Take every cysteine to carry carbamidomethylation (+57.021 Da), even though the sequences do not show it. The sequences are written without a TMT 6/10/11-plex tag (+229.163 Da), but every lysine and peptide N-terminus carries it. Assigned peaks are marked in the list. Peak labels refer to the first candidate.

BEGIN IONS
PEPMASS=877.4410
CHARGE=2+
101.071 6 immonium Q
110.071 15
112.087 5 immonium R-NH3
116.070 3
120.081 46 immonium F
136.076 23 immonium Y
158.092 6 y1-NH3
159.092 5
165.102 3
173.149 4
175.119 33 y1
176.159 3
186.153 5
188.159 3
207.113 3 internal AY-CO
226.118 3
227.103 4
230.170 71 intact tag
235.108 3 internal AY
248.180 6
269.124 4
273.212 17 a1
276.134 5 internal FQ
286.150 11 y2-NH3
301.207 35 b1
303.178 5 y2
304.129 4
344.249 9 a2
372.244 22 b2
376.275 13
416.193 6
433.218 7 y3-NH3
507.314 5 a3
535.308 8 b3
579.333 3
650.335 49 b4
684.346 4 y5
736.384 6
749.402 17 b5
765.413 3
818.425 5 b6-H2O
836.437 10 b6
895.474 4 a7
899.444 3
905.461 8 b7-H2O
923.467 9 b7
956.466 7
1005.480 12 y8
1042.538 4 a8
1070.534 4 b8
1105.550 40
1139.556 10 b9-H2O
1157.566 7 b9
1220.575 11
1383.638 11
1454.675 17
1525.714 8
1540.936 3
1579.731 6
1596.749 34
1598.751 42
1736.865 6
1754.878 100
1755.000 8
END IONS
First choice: AAYDVSSFSFFQR, very high, 99%
Mods: only the fixed ones
Elemental formula: C79[13C]4H117N18[15N]O23
Calculated monoisotopic mass: 1752.8674 Da
Share of listed intensity explained: 54%
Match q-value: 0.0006
Source protein: Synaptobrevin homolog YKT6 (YKT6, O15498)
Position in protein: 21-33
Order taken from the database: none

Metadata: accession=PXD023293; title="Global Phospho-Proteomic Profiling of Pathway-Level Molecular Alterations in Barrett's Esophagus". Source species: Homo sapiens. Sample conditions: material: esophageal biopsy; multiplexed: Barrett's esophagus, paired adjacent normal and non-Barrett's control biopsies. Digestion enzyme: trypsin. Instrument = Q Exactive HF-X. Fragments with a clear isotope pattern were recalculated as singly charged ions.